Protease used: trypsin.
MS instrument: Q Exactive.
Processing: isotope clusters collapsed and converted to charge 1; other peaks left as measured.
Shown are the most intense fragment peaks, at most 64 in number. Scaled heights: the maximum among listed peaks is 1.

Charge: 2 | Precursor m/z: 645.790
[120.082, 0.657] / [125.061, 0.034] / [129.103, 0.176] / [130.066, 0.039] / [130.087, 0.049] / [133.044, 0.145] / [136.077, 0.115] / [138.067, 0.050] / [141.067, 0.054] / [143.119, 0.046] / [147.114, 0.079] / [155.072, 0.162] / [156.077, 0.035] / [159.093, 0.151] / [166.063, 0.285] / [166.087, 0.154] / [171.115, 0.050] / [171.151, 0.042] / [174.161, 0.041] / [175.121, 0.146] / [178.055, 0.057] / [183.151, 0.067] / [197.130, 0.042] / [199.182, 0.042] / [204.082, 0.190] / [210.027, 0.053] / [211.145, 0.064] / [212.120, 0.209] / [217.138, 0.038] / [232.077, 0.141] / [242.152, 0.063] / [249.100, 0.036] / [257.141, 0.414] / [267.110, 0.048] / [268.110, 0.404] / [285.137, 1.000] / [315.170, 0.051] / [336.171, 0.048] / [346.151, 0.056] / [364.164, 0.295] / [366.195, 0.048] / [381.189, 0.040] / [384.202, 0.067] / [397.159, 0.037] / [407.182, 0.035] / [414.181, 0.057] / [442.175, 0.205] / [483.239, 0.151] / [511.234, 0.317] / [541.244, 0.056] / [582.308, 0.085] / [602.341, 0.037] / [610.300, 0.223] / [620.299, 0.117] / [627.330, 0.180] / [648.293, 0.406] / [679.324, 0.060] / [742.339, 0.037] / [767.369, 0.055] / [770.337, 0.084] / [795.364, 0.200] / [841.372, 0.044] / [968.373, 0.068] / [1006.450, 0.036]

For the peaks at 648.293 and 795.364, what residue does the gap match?
Taking the difference yields 147.071, in agreement with phenylalanine (F), residue mass 147.068.

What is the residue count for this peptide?
10 amino acid residues.

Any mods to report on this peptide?
Yes, it carries carbamidomethylation on C8.

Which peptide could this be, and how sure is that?
1. FHPEHFVC(+57.02)AF - 95%

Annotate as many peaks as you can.
285.137  b2
120.082  Imm-F
257.141  a2
648.293  b5
511.234  b4
364.164  internal-HPE
610.300  internal-PEHFV
795.364  b6
166.087  y1
483.239  a4
133.044  Imm-C(cam)
620.299  a5
770.337  internal-PEHFVC(+57.02)
414.181  internal-EHF
346.151  internal-HPE-H2O
767.369  a6
397.159  y3
1006.450  y8

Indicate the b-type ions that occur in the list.
b2, b4, b5 and b6.

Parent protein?
Leupaxin (LPXN, O60711), residues 348 to 357 (not unique: other genes encoding it, 1).